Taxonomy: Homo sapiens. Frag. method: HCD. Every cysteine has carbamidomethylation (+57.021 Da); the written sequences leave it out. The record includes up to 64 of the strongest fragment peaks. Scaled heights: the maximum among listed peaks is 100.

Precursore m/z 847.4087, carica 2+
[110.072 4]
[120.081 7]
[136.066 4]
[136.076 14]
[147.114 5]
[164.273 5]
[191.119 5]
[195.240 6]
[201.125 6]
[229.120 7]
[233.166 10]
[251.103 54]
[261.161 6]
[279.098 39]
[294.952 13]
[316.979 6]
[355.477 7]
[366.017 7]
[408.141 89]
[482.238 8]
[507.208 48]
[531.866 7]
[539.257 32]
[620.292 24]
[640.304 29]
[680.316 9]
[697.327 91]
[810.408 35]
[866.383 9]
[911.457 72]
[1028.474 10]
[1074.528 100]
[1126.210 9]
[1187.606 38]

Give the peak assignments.
482.238: y4, 539.257: y5 +G, 640.304: y6 +T, 697.327: y7 +G, 810.408: y8 +I, 911.457: y9 +T, 1074.528: y10 +Y, 1187.606: y11 +L, 279.098: b2 +DY, 408.141: b3 +E, 507.208: b4 +V, 620.292: b5 +L, 251.103: a2, 201.125: EV-CO internal, 229.120: EV internal, 136.076: Y immonium

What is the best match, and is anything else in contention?
DYEVLYTIGTGSYGR
Match probability: 99%

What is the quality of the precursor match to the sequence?
That is an error of +2.0 ppm, since the calculated m/z is 847.4070.